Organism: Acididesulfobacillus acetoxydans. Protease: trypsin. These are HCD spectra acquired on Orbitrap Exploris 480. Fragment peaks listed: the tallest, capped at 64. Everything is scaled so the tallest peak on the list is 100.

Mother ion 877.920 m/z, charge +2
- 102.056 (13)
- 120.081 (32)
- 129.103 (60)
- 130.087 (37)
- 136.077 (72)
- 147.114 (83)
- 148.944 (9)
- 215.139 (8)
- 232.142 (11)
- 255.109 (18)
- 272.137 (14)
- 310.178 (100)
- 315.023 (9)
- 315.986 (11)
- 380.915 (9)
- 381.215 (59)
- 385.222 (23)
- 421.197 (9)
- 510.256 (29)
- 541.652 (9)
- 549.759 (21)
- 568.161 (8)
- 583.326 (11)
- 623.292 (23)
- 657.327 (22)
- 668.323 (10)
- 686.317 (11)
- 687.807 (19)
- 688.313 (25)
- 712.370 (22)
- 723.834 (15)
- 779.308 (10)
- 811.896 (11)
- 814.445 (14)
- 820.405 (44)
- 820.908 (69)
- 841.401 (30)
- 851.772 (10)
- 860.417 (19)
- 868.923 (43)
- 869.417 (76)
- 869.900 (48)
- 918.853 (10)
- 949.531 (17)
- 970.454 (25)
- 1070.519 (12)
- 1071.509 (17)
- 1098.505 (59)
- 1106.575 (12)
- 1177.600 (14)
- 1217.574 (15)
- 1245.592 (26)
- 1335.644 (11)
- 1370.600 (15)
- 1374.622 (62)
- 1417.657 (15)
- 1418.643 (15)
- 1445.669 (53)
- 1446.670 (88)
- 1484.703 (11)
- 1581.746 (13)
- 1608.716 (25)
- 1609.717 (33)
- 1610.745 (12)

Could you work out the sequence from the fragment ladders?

For precursor m/z 877.920 and charge 2+: neutral mass 1753.825 Da.

y ions: C-terminus first, starting mass water plus a proton (19.018):
y1 147.114: +128.096 = K
y2 310.178: +163.064 = Y
y3 381.215: +71.037 = A
y4 510.256: +129.041 = E
y5 657.327: +147.071 = F
y ion 1370.600: +713.273 = unidentified residues
What is left from the last y ion to MH+: 384.23 = unidentified residues

Series: b; read from: N-terminus; start: a proton (1.007):
b2 272.137: +271.130 = possibly D + R (order not shown)
b3 385.222: +113.085 = L/I
b5 583.326: +198.104 = possibly P + T (order not shown)
b6 712.370: +129.044 = E
b7 841.401: +129.031 = E
b8 970.454: +129.053 = E
b9 1098.505: +128.051 = Q
b10 1245.592: +147.087 = F
b11 1374.622: +129.030 = E
b12 1445.669: +71.047 = A
b13 1608.716: +163.047 = Y
Step from the final b ion to the whole peptide (MH+ - H2O): 128.11 = K

From these steps alone: [gap 271.130]L[gap 198.104]EEEQFEAYK. L stands for leucine or isoleucine, which have the same mass.

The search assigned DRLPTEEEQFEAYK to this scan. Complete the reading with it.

DR weighs 271.128, for the gap of 271.130.
PT weighs 198.100, for the gap of 198.104.
Calculated mass 1753.816 Da; observed 1753.825 Da.

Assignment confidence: 99%
Fragment ions:
310.178 → y2
1446.670 → b12 iso1
147.114 → y1
869.417 → p-NH3++
136.077 → immonium Y
820.908 → y13++ iso1
1374.622 → b11
129.103 → y1-H2O
381.215 → y3
1098.505 → b9
1445.669 → b12
820.405 → y13++
868.923 → p-H2O++
130.087 → y1-NH3
1609.717 → b13 iso1
120.081 → immonium F
841.401 → b7
510.256 → y4
1245.592 → b10
1608.716 → b13
970.454 → b8
688.313 → b11++ iso1
385.222 → b3
623.292 → b10++
657.327 → y5
712.370 → b6
549.759 → b9++
687.807 → b11++
255.109 → b2-NH3
1417.657 → a12
1370.600 → y11
272.137 → b2
102.056 → immonium E
1070.519 → a9
583.326 → b5
811.896 → y13-NH3++